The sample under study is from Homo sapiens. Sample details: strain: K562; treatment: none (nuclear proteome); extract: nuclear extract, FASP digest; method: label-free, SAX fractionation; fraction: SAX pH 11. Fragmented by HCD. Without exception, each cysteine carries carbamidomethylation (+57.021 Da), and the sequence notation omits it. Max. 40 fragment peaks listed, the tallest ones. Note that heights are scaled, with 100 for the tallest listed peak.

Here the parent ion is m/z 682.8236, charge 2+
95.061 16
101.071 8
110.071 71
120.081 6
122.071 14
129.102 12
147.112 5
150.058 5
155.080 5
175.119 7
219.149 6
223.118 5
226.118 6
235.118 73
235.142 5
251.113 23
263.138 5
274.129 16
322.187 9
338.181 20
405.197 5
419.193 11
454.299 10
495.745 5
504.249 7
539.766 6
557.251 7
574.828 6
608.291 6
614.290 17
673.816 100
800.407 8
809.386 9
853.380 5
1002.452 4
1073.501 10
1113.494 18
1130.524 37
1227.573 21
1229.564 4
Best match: HPGASDRPQPTAM
Reliability: 99%
Modifications: none | Molecular formula: C56H89N19O19S | Mass error: +1.7 ppm | Intensity explained: 69% | Bond coverage: 7 of 12 | Species: Homo sapiens | Order not shown by the fragments: S5-D6, R7-Q9, P10-A12
Ion assignments:
| m/z | ion |
|---|---|
| 101.071 | Imm-Q |
| 110.071 | Imm-H |
| 150.058 | y1 |
| 155.080 | PG internal |
| 226.118 | PQ internal |
| 235.118 | b2 |
| 274.129 | b3-H2O |
| 419.193 | y4 |
| 557.251 | y11-NH3²⁺ |
| 608.291 | b12²⁺ |
| 614.290 | y12²⁺ |
| 673.816 | prec-H2O²⁺ |
| 800.407 | y7 |
| 1002.452 | y9 |
| 1073.501 | y10 |
| 1113.494 | y11-NH3 |
| 1130.524 | y11 |
| 1227.573 | y12 |